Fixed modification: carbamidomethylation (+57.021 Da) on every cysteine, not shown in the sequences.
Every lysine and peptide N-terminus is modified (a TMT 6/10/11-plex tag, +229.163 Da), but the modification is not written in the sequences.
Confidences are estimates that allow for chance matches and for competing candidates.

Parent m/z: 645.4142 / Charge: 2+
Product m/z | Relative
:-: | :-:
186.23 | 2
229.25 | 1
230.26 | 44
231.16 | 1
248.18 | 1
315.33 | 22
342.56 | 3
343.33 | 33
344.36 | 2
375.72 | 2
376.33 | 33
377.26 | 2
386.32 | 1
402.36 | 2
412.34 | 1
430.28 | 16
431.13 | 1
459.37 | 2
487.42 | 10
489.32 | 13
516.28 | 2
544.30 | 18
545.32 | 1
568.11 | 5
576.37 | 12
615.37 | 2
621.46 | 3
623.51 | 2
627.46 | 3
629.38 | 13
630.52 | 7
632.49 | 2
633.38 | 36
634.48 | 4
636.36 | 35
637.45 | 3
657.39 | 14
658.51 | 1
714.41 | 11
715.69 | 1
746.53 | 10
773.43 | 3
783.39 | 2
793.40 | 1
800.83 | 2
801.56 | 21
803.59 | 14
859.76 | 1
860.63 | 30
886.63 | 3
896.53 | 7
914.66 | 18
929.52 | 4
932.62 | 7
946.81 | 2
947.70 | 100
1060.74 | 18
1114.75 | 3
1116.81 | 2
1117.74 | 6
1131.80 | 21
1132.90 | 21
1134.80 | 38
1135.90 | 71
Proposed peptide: ISGGLGSIK
Estimated probability: 99%
Elemental formula: C52[13C]8H106N12[15N]2O16
Calculated mass: 1288.8120 Da
Matched intensity: 63%
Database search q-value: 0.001
From protein: 60S ribosomal protein L8-3 (PAPYR_2809, A0ABQ8UP62)
Position in protein: 739-747
Taxon: Paratrimastix pyriformis
Precursor neutral mass: 1288.814 Da
What each peak is:
315.33,a1
343.33,b1
376.33,y1
377.26,y1+i
430.28,b2
431.13,b2+i
487.42,b3
489.32,y2
544.30,b4
545.32,b4+i
576.37,y3
629.38,a5
633.38,y4
634.48,y4+i
636.36,precursor-H2O^2
657.39,b5
658.51,b5+i
714.41,b6
746.53,y5
773.43,a7
783.39,b7-H2O
801.56,b7
803.59,y6
860.63,y7
886.63,a8
896.53,b8-H2O
914.66,b8
929.52,y8-H2O
947.70,y8

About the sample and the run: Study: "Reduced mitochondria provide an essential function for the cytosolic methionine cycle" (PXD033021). Taxonomy: Paratrimastix pyriformis. Cleaved with trypsin. Peptides were fragmented with CID and the spectra were recorded on Orbitrap Fusion. Low-resolution MS/MS; allow 0.5 m/z on fragment masses.